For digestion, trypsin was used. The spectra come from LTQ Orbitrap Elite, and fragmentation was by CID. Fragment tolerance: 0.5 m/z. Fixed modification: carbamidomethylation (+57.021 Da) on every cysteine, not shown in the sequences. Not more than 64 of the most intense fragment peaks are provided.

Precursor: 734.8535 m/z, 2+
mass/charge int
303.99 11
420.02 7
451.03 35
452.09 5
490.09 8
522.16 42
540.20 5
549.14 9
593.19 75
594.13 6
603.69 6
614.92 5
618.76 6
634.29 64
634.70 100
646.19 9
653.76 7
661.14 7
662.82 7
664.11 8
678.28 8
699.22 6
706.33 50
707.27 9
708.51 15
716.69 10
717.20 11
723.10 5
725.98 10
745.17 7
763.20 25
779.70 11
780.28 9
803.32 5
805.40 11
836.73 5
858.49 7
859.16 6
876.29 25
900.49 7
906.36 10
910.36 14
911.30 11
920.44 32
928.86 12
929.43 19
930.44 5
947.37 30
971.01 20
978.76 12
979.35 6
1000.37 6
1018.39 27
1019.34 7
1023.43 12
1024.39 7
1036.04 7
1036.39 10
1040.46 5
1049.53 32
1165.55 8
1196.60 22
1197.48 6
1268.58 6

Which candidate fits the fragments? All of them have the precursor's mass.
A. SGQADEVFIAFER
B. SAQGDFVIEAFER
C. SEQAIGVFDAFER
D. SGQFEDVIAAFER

D

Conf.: 99%
Interpreted peaks:
y2: 303.99
b4: 420.02
y3: 451.03
y3 iso1: 452.09
y4: 522.16
b5: 549.14
y5: 593.19
y5 iso1: 594.13
b6-H2O: 646.19
y11-H2O 2+: 653.76
y11 2+: 662.82
b6: 664.11
y6: 706.33
y6 iso1: 707.27
prec-H2O 2+: 725.98
b7-H2O: 745.17
b7: 763.20
y7: 805.40
b8: 876.29
y8: 920.44
b9-H2O: 929.43
b9: 947.37
b10-H2O: 1000.37
b10: 1018.39
b10 iso1: 1019.34
y9: 1049.53
b11: 1165.55
y10: 1196.60
y10 iso1: 1197.48